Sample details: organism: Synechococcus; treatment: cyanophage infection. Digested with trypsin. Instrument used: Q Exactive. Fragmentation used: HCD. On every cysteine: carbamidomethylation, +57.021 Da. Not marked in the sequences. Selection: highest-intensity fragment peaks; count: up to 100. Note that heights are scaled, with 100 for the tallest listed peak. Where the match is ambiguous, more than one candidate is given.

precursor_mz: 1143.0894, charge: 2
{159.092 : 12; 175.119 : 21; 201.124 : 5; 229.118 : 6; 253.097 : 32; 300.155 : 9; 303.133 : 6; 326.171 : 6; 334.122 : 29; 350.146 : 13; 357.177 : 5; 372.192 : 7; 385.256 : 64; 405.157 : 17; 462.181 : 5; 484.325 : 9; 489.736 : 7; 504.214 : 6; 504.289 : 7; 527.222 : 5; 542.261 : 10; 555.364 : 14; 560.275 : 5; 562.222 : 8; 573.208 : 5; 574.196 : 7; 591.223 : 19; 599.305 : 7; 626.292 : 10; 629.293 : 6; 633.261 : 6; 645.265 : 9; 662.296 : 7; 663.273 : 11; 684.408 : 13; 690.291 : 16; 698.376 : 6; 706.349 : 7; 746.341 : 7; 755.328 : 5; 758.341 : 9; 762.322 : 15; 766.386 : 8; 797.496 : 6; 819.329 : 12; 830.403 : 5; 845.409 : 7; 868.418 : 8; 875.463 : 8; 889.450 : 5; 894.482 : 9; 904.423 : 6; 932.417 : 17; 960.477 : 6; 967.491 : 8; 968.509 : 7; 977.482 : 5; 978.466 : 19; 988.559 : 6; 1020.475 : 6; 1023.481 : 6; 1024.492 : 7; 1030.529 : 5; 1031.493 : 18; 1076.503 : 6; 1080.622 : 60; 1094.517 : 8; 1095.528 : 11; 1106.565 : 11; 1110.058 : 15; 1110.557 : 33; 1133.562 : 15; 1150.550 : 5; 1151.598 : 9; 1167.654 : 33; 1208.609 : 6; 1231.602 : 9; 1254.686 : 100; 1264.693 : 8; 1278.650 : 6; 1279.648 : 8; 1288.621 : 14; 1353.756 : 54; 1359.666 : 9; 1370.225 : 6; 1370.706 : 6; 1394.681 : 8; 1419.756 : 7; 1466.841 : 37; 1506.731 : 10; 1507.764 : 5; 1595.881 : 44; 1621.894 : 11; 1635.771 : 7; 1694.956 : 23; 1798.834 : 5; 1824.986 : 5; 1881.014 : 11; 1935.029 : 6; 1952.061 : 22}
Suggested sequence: WM[Oxidation]AGEVELVSSPWLEAVPLR
Assignment confidence: confident
Next best: none found
Mods: oxidation on M2 | Elemental formula: C105H161N25O30S | Precursor neutral mass: 2284.164 Da | Stretches of unproven order: W1-M2, P12-W13, P18-L19
Fragment matches: 1254.69 = y(11), 385.26 = y(3), 1080.62 = y(9), 1353.76 = y(12), 1595.88 = y(14), 1466.84 = y(13), 1167.65 = y(10), 334.12 = b(2), 1694.96 = y(15), 1952.06 = y(18), 175.12 = y(1), 591.22 = b(5), 1031.49 = b(9), 932.42 = b(8), 405.16 = b(3), 690.29 = b(6), 555.36 = y(5), 684.41 = y(6), 159.09 = imm W, 819.33 = b(7), 1881.01 = y(17), 626.29 = b(6)-CH4SO, 484.33 = y(4), 300.16 = int. EAV, 868.42 = b(8)-CH4SO, 967.49 = b(9)-CH4SO, 662.30 = a(6), 1935.03 = y(18)-NH3, 229.12 = int. EV, 797.50 = y(7), 904.42 = a(8), 357.18 = int. AGEV, 573.21 = b(5)-H2O, 527.22 = b(5)-CH4SO, 462.18 = b(4), 201.12 = int. EV-CO
Likely interfering peptide: GGVGFAYEFAGPAVEALSMEER [z=2] - 1231.60 = y(11), 1288.62 = y(12), 1359.67 = y(13), 1506.73 = y(14), 1635.77 = y(15), 1798.83 = y(16)